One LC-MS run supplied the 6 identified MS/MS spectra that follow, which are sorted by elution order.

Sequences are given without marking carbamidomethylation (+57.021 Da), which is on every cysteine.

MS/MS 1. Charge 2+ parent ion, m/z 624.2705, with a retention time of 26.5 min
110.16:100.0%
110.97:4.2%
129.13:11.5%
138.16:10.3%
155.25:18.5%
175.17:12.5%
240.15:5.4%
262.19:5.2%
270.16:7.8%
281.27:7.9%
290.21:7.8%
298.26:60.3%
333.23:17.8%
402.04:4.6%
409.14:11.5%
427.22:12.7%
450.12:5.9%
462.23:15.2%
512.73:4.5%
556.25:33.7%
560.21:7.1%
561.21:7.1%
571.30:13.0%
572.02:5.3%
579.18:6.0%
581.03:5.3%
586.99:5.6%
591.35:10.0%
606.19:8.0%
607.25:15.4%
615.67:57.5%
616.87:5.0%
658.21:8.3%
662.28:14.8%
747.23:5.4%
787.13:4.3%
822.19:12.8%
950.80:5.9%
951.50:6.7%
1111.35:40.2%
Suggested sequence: KENEEGCPER
Probability correct: 90%
Modifications: only the fixed ones; Elemental formula: C48H78N16O21S; Matched intensity: 15%; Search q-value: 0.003
Assigned peaks: 175.17 -> y1, 240.15 -> b2-H2O, 560.21 -> y9^2, 615.67 -> prec-H2O^2, 747.23 -> y6

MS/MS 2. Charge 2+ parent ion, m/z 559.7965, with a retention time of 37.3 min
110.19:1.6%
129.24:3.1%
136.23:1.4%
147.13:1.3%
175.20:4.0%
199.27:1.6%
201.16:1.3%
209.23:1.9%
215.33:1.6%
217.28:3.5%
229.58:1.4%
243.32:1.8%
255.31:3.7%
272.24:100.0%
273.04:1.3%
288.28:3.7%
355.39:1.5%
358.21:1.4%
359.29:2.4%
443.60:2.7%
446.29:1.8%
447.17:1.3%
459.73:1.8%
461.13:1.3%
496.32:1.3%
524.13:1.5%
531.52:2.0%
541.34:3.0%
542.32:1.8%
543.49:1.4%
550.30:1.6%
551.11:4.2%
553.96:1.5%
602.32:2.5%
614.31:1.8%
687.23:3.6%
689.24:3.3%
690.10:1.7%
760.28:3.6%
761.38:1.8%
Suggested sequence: SEAAASATAALR
Probability correct: 90%
Modifications: none; Elemental formula: C45H79N15O18; Matched intensity: 12%; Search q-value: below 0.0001
Assigned peaks: 175.20 -> y1, 217.28 -> b2, 531.52 -> y5, 602.32 -> y6, 689.24 -> b8, 690.10 -> b8 13C, 760.28 -> b9, 761.38 -> b9 13C

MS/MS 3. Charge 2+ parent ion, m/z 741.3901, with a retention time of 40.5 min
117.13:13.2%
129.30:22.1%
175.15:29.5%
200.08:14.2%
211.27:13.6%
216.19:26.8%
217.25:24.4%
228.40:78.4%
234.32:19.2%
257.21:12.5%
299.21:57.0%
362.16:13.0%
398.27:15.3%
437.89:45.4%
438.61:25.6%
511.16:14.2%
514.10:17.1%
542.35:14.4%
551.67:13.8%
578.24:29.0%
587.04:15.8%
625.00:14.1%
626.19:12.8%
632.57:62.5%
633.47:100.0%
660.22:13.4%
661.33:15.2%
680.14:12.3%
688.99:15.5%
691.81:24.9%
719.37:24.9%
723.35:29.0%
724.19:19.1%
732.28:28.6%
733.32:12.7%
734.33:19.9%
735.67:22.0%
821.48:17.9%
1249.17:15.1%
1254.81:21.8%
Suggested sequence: VQAVLSQHGSIQQS
Probability correct: 99%
Modifications: none; Elemental formula: C62H104N20O22; Matched intensity: 28%; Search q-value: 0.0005
Assigned peaks: 211.27 -> b2-NH3, 216.19 -> y2-H2O, 228.40 -> b2, 234.32 -> y2, 299.21 -> b3, 362.16 -> y3, 398.27 -> b4, 625.00 -> b12^2, 688.99 -> b13^2, 1254.81 -> y12

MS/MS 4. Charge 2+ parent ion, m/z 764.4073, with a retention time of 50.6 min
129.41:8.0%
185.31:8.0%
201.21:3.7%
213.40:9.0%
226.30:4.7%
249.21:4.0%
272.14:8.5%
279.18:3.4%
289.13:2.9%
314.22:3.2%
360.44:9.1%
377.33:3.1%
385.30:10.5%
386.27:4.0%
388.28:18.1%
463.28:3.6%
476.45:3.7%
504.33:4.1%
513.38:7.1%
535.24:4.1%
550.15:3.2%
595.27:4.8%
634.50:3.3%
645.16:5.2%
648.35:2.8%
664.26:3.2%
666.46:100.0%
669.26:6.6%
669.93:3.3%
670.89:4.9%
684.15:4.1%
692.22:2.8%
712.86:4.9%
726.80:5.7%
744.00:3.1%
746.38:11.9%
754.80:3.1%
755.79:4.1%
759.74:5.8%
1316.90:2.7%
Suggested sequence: VLAESETEGVGAIPR
Probability correct: 90%
Modifications: none; Elemental formula: C65H110N18O24; Matched intensity: 18%; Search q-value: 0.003
Assigned peaks: 185.31 -> a2, 213.40 -> b2, 272.14 -> y2, 385.30 -> y3, 513.38 -> y5, 595.27 -> y6-NH3, 669.26 -> y7

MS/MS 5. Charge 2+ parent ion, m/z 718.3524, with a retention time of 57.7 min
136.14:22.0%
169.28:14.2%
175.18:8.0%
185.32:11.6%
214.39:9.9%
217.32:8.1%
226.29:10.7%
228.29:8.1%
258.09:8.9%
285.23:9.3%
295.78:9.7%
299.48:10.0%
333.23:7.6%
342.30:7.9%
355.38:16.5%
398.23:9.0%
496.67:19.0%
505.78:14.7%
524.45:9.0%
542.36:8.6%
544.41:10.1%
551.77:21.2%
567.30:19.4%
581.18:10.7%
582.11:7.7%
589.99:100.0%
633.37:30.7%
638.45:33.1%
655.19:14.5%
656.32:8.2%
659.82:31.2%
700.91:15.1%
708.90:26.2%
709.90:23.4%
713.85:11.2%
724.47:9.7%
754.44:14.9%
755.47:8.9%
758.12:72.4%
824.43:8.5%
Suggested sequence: GLSPQEWAAYTGR
Probability correct: 99%
Modifications: none; Elemental formula: C64H94N18O20; Matched intensity: 38%; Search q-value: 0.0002
Assigned peaks: 136.14 -> immonium Y, 175.18 -> y1, 214.39 -> y2-H2O, 258.09 -> b3, 333.23 -> y3, 355.38 -> b4, 567.30 -> y5, 589.99 -> y10^2, 633.37 -> y11^2, 638.45 -> y6, 824.43 -> y7

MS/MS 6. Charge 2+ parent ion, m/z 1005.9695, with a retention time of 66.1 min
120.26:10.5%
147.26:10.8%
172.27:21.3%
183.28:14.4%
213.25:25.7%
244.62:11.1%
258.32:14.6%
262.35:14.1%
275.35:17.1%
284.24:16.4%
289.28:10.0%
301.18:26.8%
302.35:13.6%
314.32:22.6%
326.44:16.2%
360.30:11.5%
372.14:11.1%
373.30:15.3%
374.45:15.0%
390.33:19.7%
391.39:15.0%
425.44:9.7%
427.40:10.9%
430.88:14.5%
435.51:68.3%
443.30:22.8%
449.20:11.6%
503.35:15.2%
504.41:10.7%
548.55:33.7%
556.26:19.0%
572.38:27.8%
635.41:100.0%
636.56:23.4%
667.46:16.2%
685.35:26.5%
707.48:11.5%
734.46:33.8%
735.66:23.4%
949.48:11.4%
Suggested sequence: IPDTEEYQDWVSLCQK
Probability correct: 90%
Modifications: only the fixed ones; Elemental formula: C88H131N21O31S; Matched intensity: 51%; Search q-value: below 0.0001
Assigned peaks: 147.26 -> y1, 183.28 -> a2, 258.32 -> y2-NH3, 275.35 -> y2, 326.44 -> b3, 427.40 -> b4, 435.51 -> y3, 548.55 -> y4, 556.26 -> b5, 635.41 -> y5, 636.56 -> y5 13C, 667.46 -> b6-H2O, 685.35 -> b6, 734.46 -> y6, 949.48 -> y15^2

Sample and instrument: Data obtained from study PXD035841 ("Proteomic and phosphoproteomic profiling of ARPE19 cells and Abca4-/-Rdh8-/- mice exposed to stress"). The study's record names Homo sapiens and Mus musculus. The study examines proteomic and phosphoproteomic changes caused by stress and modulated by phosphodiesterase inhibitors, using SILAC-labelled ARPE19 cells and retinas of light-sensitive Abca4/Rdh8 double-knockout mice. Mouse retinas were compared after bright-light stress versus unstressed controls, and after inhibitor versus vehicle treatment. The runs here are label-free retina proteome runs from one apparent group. Conditions of this sample: genotype: Abca4-/-Rdh8-/- double knockout; material: retina. The proteins were cleaved with trypsin. Mass spectrometer Orbitrap Fusion Lumos, fragmentation HCD. Fragment tolerance: 0.5 m/z.